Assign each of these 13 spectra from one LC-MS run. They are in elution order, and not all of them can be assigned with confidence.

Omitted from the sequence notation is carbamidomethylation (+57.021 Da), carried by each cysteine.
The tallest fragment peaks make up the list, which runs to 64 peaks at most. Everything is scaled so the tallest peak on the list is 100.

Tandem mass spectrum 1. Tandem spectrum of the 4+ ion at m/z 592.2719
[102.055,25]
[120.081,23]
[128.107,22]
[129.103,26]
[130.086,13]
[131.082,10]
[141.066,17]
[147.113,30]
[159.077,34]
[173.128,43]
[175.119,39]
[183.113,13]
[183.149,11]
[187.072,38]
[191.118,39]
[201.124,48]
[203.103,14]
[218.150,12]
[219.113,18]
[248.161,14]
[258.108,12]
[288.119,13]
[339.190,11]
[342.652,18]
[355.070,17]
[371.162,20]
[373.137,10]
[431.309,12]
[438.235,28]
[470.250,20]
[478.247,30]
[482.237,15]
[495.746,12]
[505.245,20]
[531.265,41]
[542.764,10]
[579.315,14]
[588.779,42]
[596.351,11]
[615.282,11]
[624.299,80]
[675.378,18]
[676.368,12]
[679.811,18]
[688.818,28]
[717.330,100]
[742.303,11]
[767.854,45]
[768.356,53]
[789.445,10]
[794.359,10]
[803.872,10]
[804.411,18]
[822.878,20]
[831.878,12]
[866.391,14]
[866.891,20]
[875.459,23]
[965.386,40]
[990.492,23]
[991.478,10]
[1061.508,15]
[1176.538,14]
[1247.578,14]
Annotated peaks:
  175.119 y1
  431.309 y3
  675.378 y5
  875.459 y7
  438.235 y7++
  990.492 y8
  495.746 y8++
  531.265 y9++
  1176.538 y10
  588.779 y10++
  1247.578 y11
  624.299 y11++
  688.818 y12++
  717.330 y13++
  767.854 y14++
  831.878 y16++
  201.124 b2
  679.811 y12-H2O++
  794.359 y15-H2O++
  822.878 y16-H2O++
  866.391 y17-H2O++
  866.891 y17-NH3++
  183.113 b2-H2O
  742.303 b8-NH3
  173.128 a2
  131.082 TG-CO internal
  141.066 TG-H2O internal
  159.077 TG internal
  187.072 GE internal
  258.108 GEA internal
  288.119 TGE internal
  373.137 GEAD internal
  102.055 imm(E)
  768.356 y14++ isotope
Ranked matches:
1) VTENGNSGATGEADADAEEDKKR as its M+2 isotope (probable)
Bond coverage: 13 of 22; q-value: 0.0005

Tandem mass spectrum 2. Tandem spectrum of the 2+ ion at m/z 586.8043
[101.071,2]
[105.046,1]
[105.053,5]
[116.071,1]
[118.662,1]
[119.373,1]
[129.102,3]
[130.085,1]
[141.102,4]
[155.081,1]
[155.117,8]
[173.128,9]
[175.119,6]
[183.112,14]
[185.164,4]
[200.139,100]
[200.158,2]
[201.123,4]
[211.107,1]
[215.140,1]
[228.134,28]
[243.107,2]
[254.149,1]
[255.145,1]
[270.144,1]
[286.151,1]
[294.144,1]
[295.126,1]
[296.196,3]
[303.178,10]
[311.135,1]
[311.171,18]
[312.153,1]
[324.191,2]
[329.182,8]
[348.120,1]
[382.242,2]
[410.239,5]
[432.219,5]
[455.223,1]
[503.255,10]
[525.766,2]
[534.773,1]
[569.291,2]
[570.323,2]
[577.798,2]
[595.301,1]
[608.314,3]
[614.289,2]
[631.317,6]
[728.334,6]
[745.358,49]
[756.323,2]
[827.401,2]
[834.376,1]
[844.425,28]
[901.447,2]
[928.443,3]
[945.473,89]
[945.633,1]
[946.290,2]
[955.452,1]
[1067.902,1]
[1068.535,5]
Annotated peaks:
  175.119 y1
  303.178 y2
  432.219 y3
  503.255 y4
  631.317 y5
  745.358 y6
  844.425 y7
  945.473 y8
  228.134 b2
  329.182 b3
  286.151 y2-NH3
  614.289 y5-NH3
  728.334 y6-NH3
  827.401 y7-NH3
  928.443 y8-NH3
  211.107 b2-NH3
  311.171 b3-H2O
  312.153 b3-NH3
  410.239 b4-H2O
  200.139 a2
  577.798 p-H2O++
  173.128 TV-CO internal
  183.112 TV-H2O internal
  201.123 TV internal
  215.140 IT internal
  243.107 NQ internal
  101.071 imm(Q)
Ranked matches:
1) NITVNQAQ[Deamidated]QR (confident)
Bond coverage: 8 of 9; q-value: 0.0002

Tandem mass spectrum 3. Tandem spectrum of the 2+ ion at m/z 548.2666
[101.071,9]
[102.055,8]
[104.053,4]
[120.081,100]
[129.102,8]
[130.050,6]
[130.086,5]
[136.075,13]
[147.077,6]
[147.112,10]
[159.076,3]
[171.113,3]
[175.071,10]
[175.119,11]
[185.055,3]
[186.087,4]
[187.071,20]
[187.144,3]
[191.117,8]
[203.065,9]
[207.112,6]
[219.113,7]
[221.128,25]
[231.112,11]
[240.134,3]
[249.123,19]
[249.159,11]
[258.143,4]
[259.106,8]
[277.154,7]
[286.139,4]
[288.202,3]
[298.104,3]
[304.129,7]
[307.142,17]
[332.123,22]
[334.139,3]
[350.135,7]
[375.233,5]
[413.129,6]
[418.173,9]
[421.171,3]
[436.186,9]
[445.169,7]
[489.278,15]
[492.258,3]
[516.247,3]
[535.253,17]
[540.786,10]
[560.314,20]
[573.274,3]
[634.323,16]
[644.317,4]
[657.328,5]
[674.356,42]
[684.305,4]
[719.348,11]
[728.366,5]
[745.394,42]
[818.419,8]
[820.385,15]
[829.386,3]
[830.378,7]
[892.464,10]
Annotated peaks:
  175.119 y1
  288.202 y2
  375.233 y3
  489.278 y4
  560.314 y5
  674.356 y6
  745.394 y7
  892.464 y8
  203.065 b2
  350.135 b3
  421.171 b4
  657.328 y6-NH3
  728.366 y7-NH3
  185.055 b2-H2O
  332.123 b3-H2O
  175.071 a2
  186.087 AN internal
  191.117 FA-CO internal
  219.113 FA internal
  120.081 imm(F)
Ranked matches:
1) DSFANANSLR as its M+1 isotope (confident)
Bond coverage: 8 of 9; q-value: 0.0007

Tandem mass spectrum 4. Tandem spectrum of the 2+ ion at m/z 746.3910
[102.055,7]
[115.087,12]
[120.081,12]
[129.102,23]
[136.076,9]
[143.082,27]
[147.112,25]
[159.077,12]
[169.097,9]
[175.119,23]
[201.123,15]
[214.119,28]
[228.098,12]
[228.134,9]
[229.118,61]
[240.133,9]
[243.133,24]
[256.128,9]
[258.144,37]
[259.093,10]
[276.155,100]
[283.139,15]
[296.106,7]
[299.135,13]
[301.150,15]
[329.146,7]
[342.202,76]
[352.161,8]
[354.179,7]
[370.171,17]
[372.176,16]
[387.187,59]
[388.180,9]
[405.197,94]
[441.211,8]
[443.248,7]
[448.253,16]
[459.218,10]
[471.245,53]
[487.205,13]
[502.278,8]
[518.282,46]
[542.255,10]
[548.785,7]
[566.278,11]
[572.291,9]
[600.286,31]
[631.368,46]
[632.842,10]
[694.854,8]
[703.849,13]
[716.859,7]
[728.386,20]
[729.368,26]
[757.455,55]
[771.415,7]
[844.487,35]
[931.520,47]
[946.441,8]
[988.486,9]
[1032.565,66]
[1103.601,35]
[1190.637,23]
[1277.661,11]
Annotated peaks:
  175.119 y1
  448.253 y4
  757.455 y7
  844.487 y8
  931.520 y9
  1032.565 y10
  1103.601 y11
  1190.637 y12
  1277.661 y13
  143.082 b2
  214.119 b3
  301.150 b4
  388.180 b5
  459.218 b6
  283.139 b4-H2O
  370.171 b5-H2O
  441.211 b6-H2O
  542.255 b7-H2O
  115.087 a2
Ranked matches:
1) AAASSATSSPLVSSVR as its M+1 isotope (probable)
Bond coverage: 10 of 15; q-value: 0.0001

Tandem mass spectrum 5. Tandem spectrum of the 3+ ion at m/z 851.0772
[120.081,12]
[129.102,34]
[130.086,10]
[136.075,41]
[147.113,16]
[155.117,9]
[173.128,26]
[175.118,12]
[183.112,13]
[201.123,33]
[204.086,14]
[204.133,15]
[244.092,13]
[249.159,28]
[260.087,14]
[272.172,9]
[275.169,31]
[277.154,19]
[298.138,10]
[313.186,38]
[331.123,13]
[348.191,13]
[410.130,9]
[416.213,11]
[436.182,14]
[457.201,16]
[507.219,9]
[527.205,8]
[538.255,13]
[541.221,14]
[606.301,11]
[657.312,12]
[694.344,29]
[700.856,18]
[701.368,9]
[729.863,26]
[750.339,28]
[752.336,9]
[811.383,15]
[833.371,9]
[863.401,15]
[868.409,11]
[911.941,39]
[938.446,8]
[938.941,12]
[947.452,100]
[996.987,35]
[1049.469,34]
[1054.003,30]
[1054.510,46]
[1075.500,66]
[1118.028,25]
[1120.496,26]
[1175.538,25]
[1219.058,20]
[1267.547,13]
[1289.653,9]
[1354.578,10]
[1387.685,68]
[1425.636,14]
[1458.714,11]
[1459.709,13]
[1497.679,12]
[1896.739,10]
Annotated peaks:
  147.113 y1
  204.133 y2
  275.169 y3
  750.339 y7
  1075.500 y10
  538.255 y10++
  1387.685 y13
  694.344 y13++
  1458.714 y14
  729.863 y14++
  811.383 y15++
  868.409 y16++
  911.941 y17++
  947.452 y18++
  996.987 y19++
  1054.003 y20++
  1118.028 y22++
  1175.538 y23++
  1219.058 y24++
  201.123 b2
  657.312 b7
  129.102 y1-H2O
  130.086 y1-NH3
  938.446 y18-H2O++
  938.941 y18-NH3++
  183.112 b2-H2O
  298.138 b3-H2O
  541.221 b6-NH3
  173.128 a2
  244.092 DGA internal
  260.087 SDG internal
  313.186 PSK internal
  331.123 SDGA internal
  436.182 ASNY internal
  136.075 imm(Y)
  1054.510 y20++ isotope
  1459.709 y14 isotope
Ranked matches:
1) LSDGANVASNYAPSKPLDTQMDAGK as its M+1 isotope (confident)
Bond coverage: 16 of 24; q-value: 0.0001

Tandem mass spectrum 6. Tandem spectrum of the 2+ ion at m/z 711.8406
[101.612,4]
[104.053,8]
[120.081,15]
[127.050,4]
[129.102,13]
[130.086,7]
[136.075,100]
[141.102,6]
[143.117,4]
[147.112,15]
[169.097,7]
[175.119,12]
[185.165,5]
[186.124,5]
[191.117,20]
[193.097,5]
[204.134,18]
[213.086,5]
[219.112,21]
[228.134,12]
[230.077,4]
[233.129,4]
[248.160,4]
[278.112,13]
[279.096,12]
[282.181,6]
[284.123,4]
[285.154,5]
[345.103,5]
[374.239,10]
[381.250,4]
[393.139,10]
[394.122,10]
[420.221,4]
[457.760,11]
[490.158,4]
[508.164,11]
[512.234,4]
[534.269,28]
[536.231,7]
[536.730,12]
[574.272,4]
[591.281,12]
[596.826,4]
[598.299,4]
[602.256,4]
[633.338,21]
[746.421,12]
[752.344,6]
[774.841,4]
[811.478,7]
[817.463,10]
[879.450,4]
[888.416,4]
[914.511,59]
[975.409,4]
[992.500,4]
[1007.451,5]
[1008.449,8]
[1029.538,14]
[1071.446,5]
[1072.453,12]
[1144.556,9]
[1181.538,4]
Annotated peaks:
  147.112 y1
  204.134 y2
  374.239 y4
  534.269 y5
  633.338 y6
  746.421 y7
  817.463 y8
  914.511 y9
  457.760 y9++
  1029.538 y10
  1144.556 y11
  278.112 b3
  393.139 b4
  508.164 b5
  888.416 b9
  129.102 y1-H2O
  130.086 y1-NH3
  186.124 y2-H2O
  490.158 b5-H2O
  141.102 PA-CO internal
  169.097 PA internal
  213.086 DP internal
  228.134 GIG internal
  279.096 YD internal
  282.181 PAL internal
  284.123 DPA internal
  381.250 PALV internal
  394.122 YDD internal
  598.299 PALVCG internal
  136.075 imm(Y)
Ranked matches:
1) GGYDDPALVCGIGK as its M+1 isotope (confident)
Bond coverage: 10 of 13; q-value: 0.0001

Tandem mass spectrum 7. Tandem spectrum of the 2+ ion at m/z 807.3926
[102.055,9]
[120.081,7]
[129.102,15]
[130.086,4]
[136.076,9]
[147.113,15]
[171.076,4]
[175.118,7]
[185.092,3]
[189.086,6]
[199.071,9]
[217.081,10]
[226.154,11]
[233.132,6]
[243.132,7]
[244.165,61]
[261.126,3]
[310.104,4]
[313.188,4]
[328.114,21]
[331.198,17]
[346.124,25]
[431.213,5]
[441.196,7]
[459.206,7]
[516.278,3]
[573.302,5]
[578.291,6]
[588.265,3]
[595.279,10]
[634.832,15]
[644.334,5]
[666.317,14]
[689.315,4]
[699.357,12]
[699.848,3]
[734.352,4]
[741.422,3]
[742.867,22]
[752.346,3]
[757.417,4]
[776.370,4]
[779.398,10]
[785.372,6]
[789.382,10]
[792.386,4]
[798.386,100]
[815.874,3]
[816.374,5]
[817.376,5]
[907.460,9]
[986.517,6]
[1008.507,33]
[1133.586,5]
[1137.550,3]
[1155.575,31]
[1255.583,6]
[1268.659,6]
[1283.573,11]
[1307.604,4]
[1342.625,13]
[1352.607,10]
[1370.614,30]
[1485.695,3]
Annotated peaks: -
Ranked matches: not identified

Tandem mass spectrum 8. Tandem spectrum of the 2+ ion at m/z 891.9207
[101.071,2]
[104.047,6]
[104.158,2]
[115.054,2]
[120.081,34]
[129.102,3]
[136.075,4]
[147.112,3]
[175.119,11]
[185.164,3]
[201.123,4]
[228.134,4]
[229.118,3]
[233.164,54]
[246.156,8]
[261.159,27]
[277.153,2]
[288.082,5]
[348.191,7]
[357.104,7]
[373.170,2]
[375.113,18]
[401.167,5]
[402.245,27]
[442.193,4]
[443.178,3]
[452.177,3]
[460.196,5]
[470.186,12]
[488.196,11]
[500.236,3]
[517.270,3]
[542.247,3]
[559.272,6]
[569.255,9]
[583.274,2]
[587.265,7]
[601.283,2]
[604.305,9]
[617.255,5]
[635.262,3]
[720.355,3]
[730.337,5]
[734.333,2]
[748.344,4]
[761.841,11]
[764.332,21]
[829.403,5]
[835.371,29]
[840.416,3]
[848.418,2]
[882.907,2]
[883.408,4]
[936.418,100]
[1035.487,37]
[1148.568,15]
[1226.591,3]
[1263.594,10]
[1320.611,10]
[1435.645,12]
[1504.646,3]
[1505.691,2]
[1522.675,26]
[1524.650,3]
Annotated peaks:
  175.119 y1
  246.156 y2
  402.245 y4
  517.270 y5
  604.305 y6
  764.332 y7
  835.371 y8
  936.418 y9
  1035.487 y10
  1148.568 y11
  1263.594 y12
  1320.611 y13
  1435.645 y14
  1522.675 y15
  761.841 y15++
  261.159 b2
  348.191 b3
  635.262 b6
  748.344 b7
  460.196 y9-NH3++
  617.255 b6-H2O
  730.337 b7-H2O
  829.403 b8-H2O
  233.164 a2
  720.355 a7
  882.907 p-H2O++
  883.408 p-NH3++
  201.123 LS internal
  228.134 GVA internal
  229.118 DL internal
  288.082 N[Deamidated]GD internal
  373.170 LSN[Deamidated]G internal
  375.113 SN[Deamidated]GD internal
  401.167 N[Deamidated]GDL internal
  120.081 imm(F)
Ranked matches:
1) FLSN[Deamidated]GDLVTACSDGVAR (confident)
Bond coverage: 14 of 16; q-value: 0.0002

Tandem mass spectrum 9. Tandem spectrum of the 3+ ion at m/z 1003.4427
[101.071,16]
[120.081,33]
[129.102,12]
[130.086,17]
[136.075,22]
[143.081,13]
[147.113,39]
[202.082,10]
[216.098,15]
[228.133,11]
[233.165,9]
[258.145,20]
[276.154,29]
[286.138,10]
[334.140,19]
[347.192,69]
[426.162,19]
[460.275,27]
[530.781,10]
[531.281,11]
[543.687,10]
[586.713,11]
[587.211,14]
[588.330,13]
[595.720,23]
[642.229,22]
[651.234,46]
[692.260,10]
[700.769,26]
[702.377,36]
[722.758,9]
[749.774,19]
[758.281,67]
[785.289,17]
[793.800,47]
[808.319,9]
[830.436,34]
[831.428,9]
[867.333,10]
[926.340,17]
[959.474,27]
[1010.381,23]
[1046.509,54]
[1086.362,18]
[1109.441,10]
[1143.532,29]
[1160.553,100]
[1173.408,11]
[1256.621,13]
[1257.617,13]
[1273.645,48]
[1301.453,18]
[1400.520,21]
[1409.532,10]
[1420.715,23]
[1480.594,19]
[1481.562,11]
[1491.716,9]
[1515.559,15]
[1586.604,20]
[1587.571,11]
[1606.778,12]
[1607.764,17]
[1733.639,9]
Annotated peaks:
  147.113 y1
  276.154 y2
  347.192 y3
  460.275 y4
  588.330 y5
  702.377 y6
  830.436 y7
  959.474 y8
  1046.509 y9
  1160.553 y10
  1273.645 y11
  1420.715 y12
  1606.778 y14
  143.081 b2
  926.340 b8
  1086.362 b9
  543.687 b9++
  1173.408 b10
  587.211 b10++
  1301.453 b11
  651.234 b11++
  1400.520 b12
  700.769 b12++
  1515.559 b13
  758.281 b13++
  1586.604 b14
  793.800 b14++
  1733.639 b15
  867.333 b15++
  129.102 y1-H2O
  130.086 y1-NH3
  258.145 y2-H2O
  1143.532 y10-NH3
  1256.621 y11-NH3
  642.229 b11-H2O++
  692.260 b12-NH3++
  749.774 b13-NH3++
  785.289 b14-NH3++
  202.082 NS internal
  216.098 SQ internal
  228.133 QV internal
  286.138 VDA internal
  334.140 DAF internal
  101.071 imm(Q)
  120.081 imm(F)
  1257.617 y11-NH3 isotope
Ranked matches:
1) AAEQCHNDCSQVDAFLNSEQNQLAEK as its M+2 isotope (confident)
Bond coverage: 19 of 25; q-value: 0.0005

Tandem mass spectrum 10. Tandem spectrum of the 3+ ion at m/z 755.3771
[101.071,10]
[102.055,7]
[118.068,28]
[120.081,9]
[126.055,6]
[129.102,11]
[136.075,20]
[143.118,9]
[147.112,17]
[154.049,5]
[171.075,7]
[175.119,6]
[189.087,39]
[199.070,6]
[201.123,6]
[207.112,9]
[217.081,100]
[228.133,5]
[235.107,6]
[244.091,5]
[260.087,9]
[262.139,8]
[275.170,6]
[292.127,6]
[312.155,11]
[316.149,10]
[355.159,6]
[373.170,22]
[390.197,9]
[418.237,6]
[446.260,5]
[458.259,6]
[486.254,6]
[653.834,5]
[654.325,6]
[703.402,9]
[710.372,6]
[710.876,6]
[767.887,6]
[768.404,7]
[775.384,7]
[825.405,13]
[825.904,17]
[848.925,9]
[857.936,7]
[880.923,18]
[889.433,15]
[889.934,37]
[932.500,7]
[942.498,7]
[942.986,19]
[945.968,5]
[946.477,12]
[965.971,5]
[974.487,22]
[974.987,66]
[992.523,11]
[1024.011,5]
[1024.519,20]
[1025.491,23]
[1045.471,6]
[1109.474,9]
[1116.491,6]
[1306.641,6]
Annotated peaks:
  147.112 y1
  262.139 y2
  446.260 y4
  653.834 y12++
  710.372 y13++
  767.887 y14++
  825.405 y15++
  889.433 y16++
  945.968 y17++
  974.487 y18++
  1024.011 y19++
  217.081 b2
  316.149 b3
  373.170 b4
  486.254 b5
  129.102 y1-H2O
  880.923 y16-NH3++
  965.971 y18-NH3++
  199.070 b2-H2O
  355.159 b4-H2O
  189.087 a2
  458.259 a5
  244.091 GAD internal
  101.071 imm(Q)
  102.055 imm(E)
  710.876 y13++ isotope
  825.904 y15++ isotope
  889.934 y16++ isotope
  946.477 y17++ isotope
  974.987 y18++ isotope
  1024.519 y19++ isotope
Ranked matches:
1) SEVGIQDDLGADKLTM[Oxidation]QALDK as its M+1 isotope (confident)
Bond coverage: 11 of 20; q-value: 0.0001

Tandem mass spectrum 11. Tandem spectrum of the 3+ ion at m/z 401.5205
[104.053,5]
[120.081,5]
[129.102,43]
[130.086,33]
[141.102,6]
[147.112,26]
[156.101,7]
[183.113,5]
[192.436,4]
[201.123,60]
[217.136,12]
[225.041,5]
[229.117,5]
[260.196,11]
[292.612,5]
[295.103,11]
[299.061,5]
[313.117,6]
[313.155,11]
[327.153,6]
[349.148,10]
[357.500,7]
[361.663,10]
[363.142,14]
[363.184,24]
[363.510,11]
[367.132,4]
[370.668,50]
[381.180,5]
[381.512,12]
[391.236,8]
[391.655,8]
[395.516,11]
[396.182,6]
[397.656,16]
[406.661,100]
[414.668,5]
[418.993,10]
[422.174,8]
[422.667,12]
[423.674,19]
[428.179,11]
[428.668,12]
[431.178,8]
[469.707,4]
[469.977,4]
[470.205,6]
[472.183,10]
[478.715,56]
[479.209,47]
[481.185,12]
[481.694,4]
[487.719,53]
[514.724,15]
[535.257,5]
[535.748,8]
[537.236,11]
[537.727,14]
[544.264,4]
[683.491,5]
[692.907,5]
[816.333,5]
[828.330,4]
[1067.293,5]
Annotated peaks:
  147.112 y1
  260.196 y2
  391.236 y3
  431.178 y7++
  487.719 y8++
  544.264 y9++
  229.117 b2
  129.102 y1-H2O
  130.086 y1-NH3
  422.174 y7-H2O++
  422.667 y7-NH3++
  478.715 y8-H2O++
  479.209 y8-NH3++
  535.257 y9-H2O++
  535.748 y9-NH3++
  201.123 a2
  395.516 p-H2O+++
  104.053 imm(M)
Ranked matches:
1) DIIMVSDMIK with a calcium ion in place of two protons (+37.947 Da) (unlocalised) (probable)

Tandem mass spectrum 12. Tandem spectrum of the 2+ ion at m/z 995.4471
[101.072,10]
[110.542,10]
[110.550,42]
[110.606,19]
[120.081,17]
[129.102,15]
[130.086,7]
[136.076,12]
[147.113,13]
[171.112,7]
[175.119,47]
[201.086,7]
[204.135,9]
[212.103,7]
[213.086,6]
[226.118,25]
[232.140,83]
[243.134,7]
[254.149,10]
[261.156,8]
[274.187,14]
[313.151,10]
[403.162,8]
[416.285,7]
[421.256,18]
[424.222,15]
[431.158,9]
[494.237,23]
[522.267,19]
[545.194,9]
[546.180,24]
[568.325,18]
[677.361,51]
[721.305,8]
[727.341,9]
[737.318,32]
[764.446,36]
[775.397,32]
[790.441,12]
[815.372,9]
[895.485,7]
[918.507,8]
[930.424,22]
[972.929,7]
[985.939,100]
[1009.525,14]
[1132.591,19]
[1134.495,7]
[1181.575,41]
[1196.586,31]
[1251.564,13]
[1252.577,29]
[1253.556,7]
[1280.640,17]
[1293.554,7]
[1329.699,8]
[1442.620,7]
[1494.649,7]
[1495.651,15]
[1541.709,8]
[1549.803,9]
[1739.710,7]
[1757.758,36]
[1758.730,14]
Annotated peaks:
  175.119 y1
  274.187 y2
  421.256 y3
  568.325 y4
  764.446 y6
  895.485 y7
  1009.525 y8
  1181.575 y10
  1280.640 y11
  431.158 b4-NH3
  545.194 b5-H2O
  546.180 b5-NH3
  120.081 imm(F)
Ranked matches:
1) EGNFDM[Oxidation]VGN[Deamidated]NMPVFFVR (probable)
Bond coverage: 9 of 16; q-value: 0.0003

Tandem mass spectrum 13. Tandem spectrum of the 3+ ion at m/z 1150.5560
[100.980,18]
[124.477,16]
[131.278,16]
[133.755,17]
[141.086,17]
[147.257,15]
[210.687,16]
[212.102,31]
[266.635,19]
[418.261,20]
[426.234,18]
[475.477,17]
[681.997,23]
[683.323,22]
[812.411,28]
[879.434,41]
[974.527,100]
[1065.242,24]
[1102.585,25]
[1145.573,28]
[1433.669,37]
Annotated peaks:
  418.261 y4
  974.527 y9
  1102.585 y11
  1433.669 y14
  879.434 y17++
  812.411 b7
  1145.573 b10
  212.102 PN internal
  426.234 PLSQ internal
Ranked matches:
1) EIVENNLIGYMTNEAPNIDTDGAPLSQMALSK as its M+1 isotope (unlikely)
2) EIVENNLIGYMTN[Deamidated]EAPNIDTDGAPLSQMALSK (unlikely)

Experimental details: Derived from Marchantia polymorpha. Sample conditions: run type: fraction series; material: thallus with rhizoids; pooled conditions: Tak-1, Tak-2, Mpfer-1, Mpmri-1; extract: strong cation exchange fractionation; fraction: SCX fraction 5. Proteins were subjected to digestion with trypsin. Recorded with HCD fragmentation (instrument: Q Exactive Plus).